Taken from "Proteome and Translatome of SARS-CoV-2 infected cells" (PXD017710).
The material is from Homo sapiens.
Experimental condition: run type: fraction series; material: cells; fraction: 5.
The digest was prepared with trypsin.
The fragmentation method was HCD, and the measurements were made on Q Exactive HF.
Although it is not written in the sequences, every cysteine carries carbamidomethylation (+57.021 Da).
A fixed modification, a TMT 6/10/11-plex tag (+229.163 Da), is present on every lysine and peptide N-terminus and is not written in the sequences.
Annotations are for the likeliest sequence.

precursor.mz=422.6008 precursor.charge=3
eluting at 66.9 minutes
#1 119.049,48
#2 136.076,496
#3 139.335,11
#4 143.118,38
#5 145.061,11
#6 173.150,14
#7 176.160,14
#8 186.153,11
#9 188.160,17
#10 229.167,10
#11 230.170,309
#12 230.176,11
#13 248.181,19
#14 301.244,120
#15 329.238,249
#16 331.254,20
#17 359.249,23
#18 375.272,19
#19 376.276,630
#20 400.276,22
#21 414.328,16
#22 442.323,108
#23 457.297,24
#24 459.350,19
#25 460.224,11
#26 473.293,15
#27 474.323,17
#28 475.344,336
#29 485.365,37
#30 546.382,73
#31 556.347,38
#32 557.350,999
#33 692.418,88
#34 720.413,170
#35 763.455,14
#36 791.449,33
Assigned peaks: 136.08 immonium Y, 230.17 intact tag, 301.24 a1, 329.24 b1, 359.25 y1-NH3, 376.28 y1, 414.33 a2, 442.32 b2, 475.34 y2, 546.38 y3, 557.35 b3, 692.42 y4-NH3, 720.41 b4, 763.46 a5, 791.45 b5
Interpretation: VIDYAVK (confidence 0.99)
Mods: only the fixed ones | Elemental formula: C54[13C]8H102N10[15N]2O15 | Explained intensity: 90% | Backbone bonds with an ion: 6 of 6 | Taxon: Homo sapiens | Measured neutral mass: 1264.781 Da